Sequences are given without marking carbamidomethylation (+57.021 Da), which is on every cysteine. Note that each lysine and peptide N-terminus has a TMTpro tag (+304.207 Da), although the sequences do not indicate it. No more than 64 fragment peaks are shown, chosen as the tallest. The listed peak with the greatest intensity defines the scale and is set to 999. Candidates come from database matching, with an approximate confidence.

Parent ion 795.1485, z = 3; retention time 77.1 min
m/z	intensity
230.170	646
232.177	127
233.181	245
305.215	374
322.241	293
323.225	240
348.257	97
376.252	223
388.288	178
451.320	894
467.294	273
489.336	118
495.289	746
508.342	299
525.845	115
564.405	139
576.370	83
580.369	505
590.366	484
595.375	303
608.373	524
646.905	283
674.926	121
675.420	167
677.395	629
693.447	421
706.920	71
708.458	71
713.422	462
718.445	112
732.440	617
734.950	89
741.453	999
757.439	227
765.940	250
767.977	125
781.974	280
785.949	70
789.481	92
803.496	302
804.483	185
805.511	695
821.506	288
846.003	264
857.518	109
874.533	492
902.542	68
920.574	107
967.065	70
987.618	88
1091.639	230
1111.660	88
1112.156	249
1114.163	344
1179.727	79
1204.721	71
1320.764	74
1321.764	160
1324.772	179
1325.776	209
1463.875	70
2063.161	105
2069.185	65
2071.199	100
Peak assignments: y1 at 451.320, b8++ at 732.440, y2 at 580.369, b5++ at 590.366, y3 at 693.447, whole tag at 305.215, y4-H2O at 803.496, y4 at 821.506, b6++ at 646.905, b9++ at 781.974, b10++ at 846.003, y7 at 1091.639, b1 at 376.252, y4-NH3 at 804.483, b7++ at 675.420, b2 at 489.336, b4++ at 525.845, y5 at 920.574, a1 at 348.257, prec-NH3+++ at 789.481, b5 at 1179.727, y8 at 1204.721, b8 at 1463.875, b12++ at 967.065, b11++ at 902.542
Match: ALKEEIGNVQLEK
Posterior probability: 0.99
Modifications: only the fixed ones
Formula: C88[13C]21H186N20[15N]6O31
Calculated mass: 2382.4304 Da
Error: -2.8 ppm
Share of listed intensity explained: 38%
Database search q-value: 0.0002
Protein match: Kinectin (KTN1, Q86UP2)
Position in protein: 840-852
Species: Homo sapiens
Measured neutral mass: 2382.424 Da

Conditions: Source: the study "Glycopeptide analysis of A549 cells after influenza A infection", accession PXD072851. Sample conditions: organism: Homo sapiens; influenza A virus; strain: A549; material: cells; fraction: F13. Enzyme: trypsin. Ions fragmented via HCD.